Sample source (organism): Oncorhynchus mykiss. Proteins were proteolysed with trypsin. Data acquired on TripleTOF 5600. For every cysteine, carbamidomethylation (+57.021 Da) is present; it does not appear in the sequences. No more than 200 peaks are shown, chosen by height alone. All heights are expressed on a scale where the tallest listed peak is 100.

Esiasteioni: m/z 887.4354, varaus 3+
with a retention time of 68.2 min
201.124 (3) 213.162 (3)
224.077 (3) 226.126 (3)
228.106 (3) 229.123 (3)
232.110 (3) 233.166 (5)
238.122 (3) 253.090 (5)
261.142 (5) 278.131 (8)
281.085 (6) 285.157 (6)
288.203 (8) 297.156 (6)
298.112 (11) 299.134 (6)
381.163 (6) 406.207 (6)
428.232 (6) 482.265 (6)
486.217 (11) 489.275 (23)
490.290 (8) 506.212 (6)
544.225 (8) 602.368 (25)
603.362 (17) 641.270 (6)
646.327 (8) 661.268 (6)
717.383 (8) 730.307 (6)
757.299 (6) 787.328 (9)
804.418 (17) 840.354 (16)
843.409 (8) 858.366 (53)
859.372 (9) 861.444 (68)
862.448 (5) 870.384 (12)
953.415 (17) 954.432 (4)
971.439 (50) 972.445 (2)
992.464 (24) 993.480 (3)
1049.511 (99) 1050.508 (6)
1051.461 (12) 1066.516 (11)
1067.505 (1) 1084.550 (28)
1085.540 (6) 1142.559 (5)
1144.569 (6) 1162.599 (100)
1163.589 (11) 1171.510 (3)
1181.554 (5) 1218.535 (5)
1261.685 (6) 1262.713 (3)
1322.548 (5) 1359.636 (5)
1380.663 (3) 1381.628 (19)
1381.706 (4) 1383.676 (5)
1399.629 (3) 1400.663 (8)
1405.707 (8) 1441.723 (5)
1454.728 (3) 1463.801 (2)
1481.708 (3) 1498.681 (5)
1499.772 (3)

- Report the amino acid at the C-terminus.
  R (arginine).

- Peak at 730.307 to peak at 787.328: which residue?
  Gap of 57.021 observed, consistent with residue mass 57.021 for glycine (G).

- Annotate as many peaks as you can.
  288.203 = y2, 489.275 = y5, 602.368 = y6, 717.383 = y7, 804.418 = y8, 861.444 = y9, 992.464 = y10, 1049.511 = y11, 1162.599 = y12, 1405.707 = y15, 730.307 = b9, 787.328 = b10, 858.366 = b11, 971.439 = b12, 1399.629 = b18, 1144.569 = y12-H2O, 238.122 = b3-H2O, 840.354 = b11-H2O, 953.415 = b12-H2O, 1066.516 = b13-H2O, 1381.628 = b18-H2O, 201.124 = internal-SI, 213.162 = internal-VL, 285.157 = internal-IGGG, 299.134 = internal-PGGS, 859.372 = b11 isotope, 862.448 = y9 isotope, 972.445 = b12 isotope, 1050.508 = y11 isotope

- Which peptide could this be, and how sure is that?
  TPGGSSGGEGALIGGGGSVLGMGSDIGGSIR (99%)

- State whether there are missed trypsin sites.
  None.

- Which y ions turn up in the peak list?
  y2, y5, y6, y7, y8, y9, y10, y11, y12 and y15.

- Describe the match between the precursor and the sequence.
  -1.0 ppm, based on a calculated m/z of 887.4363.

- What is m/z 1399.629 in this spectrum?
  m/z 1399.629 is labelled b18, which refers to the first 18 residues (TPGGSSGGEGALIGGGGS), charge 1+.